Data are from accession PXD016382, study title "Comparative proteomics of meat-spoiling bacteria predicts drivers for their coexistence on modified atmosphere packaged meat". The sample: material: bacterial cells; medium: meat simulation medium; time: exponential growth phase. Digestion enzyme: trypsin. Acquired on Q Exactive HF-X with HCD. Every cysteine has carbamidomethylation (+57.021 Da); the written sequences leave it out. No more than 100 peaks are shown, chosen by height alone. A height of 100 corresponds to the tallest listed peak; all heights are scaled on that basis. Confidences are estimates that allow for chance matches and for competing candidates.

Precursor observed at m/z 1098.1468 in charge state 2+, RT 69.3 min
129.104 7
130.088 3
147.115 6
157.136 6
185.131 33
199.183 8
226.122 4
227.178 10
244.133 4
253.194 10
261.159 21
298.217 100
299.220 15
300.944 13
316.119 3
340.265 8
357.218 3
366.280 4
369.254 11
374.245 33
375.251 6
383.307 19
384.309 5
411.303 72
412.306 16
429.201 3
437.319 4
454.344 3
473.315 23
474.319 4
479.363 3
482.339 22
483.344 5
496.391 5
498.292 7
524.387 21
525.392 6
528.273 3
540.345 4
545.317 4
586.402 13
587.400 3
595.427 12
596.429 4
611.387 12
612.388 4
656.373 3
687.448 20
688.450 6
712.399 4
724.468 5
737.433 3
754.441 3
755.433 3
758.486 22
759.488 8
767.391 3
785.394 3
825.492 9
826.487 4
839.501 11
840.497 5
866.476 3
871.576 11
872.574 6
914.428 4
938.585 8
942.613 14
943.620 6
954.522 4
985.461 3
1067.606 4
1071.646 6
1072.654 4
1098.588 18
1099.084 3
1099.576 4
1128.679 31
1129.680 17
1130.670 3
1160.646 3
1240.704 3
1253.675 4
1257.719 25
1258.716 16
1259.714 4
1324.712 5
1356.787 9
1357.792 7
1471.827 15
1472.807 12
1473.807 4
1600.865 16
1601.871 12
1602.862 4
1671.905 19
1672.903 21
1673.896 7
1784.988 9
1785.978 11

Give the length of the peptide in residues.
Peptide length = 21 residues.

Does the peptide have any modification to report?
None.

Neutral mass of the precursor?
M = (m/z − 1.00728) × 2 = 2194.279 Da.

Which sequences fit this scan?
* ALLIIAEDVEGEALATLVLNK 99%

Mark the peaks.
129.104 [y1-H2O]; 130.088 [y1-NH3]; 147.115 [y1]; 157.136 [a2]; 185.131 [b2]; 199.183 [LL-CO internal]; 227.178 [LL internal]; 244.133 [y2-NH3]; 261.159 [y2]; 298.217 [b3]; 299.220 [b3 isotope]; 316.119 [AED internal]; 340.265 [LLI internal]; 357.218 [y3-NH3]; 374.245 [y3]; 375.251 [y3 isotope]; 383.307 [a4]; 384.309 [a4 isotope]; 411.303 [b4]; 412.306 [b4 isotope]; 429.201 [IAED internal]; 473.315 [y4]; 474.319 [y4 isotope]; 496.391 [a5]; 524.387 [b5]; 525.392 [b5 isotope]; 586.402 [y5]; 587.400 [y5 isotope]; 595.427 [b6]; 596.429 [b6 isotope]; 687.448 [y6]; 688.450 [y6 isotope]; 724.468 [b7]; 758.486 [y7]; 759.488 [y7 isotope]; 839.501 [b8]; 871.576 [y8]; 872.574 [y8 isotope]; 942.613 [y9]; 943.620 [y9 isotope]; 1067.606 [b10]; 1071.646 [y10]; 1072.654 [y10 isotope]; 1128.679 [y11]; 1129.680 [y11 isotope]; 1240.704 [y12-NH3]; 1253.675 [b12]; 1257.719 [y12]; 1258.716 [y12 isotope]; 1259.714 [y12 2nd isotope]; 1324.712 [b13]; 1356.787 [y13]; 1357.792 [y13 isotope]; 1471.827 [y14]; 1600.865 [y15]; 1601.871 [y15 isotope]; 1602.862 [y15 2nd isotope]; 1671.905 [y16]; 1672.903 [y16 isotope]; 1673.896 [y16 2nd isotope]; 1784.988 [y17]; 1785.978 [y17 isotope]

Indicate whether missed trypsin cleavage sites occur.
No, none.

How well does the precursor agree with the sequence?
The calculated m/z equals 1098.1303; accordingly, the error equals +15.0 ppm.

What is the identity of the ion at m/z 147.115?
The m/z 147.115 peak is y1, meaning the last residue (K), charge 1+.